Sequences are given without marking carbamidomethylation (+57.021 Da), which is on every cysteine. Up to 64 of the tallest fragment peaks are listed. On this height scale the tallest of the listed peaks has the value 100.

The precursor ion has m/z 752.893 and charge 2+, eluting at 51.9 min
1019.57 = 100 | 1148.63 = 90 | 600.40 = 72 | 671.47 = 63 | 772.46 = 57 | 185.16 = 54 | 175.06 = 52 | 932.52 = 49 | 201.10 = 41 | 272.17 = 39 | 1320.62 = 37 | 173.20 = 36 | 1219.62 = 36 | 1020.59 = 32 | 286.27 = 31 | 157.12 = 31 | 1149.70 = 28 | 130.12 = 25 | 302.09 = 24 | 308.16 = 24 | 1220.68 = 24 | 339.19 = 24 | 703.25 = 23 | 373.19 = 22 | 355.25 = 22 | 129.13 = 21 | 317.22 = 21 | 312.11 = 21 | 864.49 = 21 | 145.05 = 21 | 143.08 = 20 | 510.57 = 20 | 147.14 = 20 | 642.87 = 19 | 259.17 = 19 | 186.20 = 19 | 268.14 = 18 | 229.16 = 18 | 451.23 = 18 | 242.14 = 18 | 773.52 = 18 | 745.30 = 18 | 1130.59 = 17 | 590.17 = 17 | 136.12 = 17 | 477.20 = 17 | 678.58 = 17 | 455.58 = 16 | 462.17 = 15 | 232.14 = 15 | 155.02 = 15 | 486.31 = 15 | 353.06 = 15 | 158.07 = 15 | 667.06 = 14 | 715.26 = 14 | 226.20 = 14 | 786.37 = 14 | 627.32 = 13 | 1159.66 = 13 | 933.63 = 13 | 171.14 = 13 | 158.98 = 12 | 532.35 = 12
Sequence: IATAESCTAGLLAAR - 0.99
Monoisotopic mass: 1503.7715 Da | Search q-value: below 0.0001 | Taxon: Mycolicibacterium smegmatis
Matched peaks:
1019.57 = 100 "y10" | 1148.63 = 90 "y11" | 600.40 = 72 "y6" | 671.47 = 63 "y7" | 772.46 = 57 "y8" | 185.16 = 54 "b2" | 175.06 = 52 "y1" | 932.52 = 49 "y9" | 201.10 = 41 "?" | 272.17 = 39 "?" | 1320.62 = 37 "y13" | 173.20 = 36 "?" | 1219.62 = 36 "y12" | 1020.59 = 32 "y10 isotope" | 286.27 = 31 "b3" | 157.12 = 31 "a2" | 1149.70 = 28 "y11 isotope" | 130.12 = 25 "?" | 302.09 = 24 "?" | 308.16 = 24 "?" | 1220.68 = 24 "y12 isotope" | 339.19 = 24 "b4-H2O" | 703.25 = 23 "?" | 373.19 = 22 "?" | 355.25 = 22 "?" | 129.13 = 21 "?" | 317.22 = 21 "y3" | 312.11 = 21 "?" | 864.49 = 21 "?" | 145.05 = 21 "?" | 143.08 = 20 "?" | 510.57 = 20 "y10++" | 147.14 = 20 "?" | 642.87 = 19 "?" | 259.17 = 19 "?" | 186.20 = 19 "?" | 268.14 = 18 "b3-H2O" | 229.16 = 18 "y2-NH3" | 451.23 = 18 "?" | 242.14 = 18 "?" | 773.52 = 18 "y8 isotope" | 745.30 = 18 "?" | 1130.59 = 17 "y11-H2O" | 590.17 = 17 "?" | 136.12 = 17 "?" | 477.20 = 17 "?" | 678.58 = 17 "?" | 455.58 = 16 "?" | 462.17 = 15 "?" | 232.14 = 15 "?" | 155.02 = 15 "?" | 486.31 = 15 "b5" | 353.06 = 15 "?" | 158.07 = 15 "?" | 667.06 = 14 "?" | 715.26 = 14 "b7-H2O" | 226.20 = 14 "?" | 786.37 = 14 "?" | 627.32 = 13 "?" | 1159.66 = 13 "?" | 933.63 = 13 "y9 isotope" | 171.14 = 13 "?" | 158.98 = 12 "?" | 532.35 = 12 "?"

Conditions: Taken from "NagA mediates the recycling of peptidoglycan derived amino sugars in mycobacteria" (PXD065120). The material is from Mycolicibacterium smegmatis. Sample conditions: material: whole cells; medium: Middlebrook 7H9; time: mid-exponential phase (OD600 0.8); genotype: wild type. The digest was prepared with trypsin. The mass spectrometer was Orbitrap Fusion. Expect fragment mass errors of up to 0.5 m/z.